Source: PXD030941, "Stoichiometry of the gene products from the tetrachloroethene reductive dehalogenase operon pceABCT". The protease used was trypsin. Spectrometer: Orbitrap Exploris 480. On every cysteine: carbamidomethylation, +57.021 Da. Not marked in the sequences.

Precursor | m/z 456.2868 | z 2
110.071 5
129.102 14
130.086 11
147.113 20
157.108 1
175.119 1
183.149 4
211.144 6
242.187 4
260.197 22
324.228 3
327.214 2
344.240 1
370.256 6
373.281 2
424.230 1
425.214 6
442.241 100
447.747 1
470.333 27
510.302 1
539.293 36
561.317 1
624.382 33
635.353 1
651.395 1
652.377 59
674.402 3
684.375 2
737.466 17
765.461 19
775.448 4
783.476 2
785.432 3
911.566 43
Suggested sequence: RVADPILK (0.99)
Modified residues: none
Elemental formula: C41H74N12O11
Error: -1.0 ppm
Cleavages seen: 5 of 7
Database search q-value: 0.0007
Observed mass: 910.559 Da
Order taken from the database: R1-A3
Peak assignments:
| m/z | ion |
|---|---|
| 442.241 | b4+ |
| 652.377 | b6+ |
| 911.566 | prec+ |
| 539.293 | b5+ |
| 624.382 | a6+ |
| 470.333 | y4+ |
| 260.197 | y2+ |
| 147.113 | y1+ |
| 765.461 | b7+ |
| 737.466 | a7+ |
| 129.102 | y1-H2O+ |
| 130.086 | y1-NH3+ |
| 425.214 | b4-NH3+ |
| 211.144 | int(PI) |
| 183.149 | int(PI-CO) |
| 242.187 | y2-H2O+ |
| 324.228 | int(PIL) |
| 327.214 | b3+ |
| 373.281 | y3+ |
| 635.353 | b6-NH3+ |
| 424.230 | b4-H2O+ |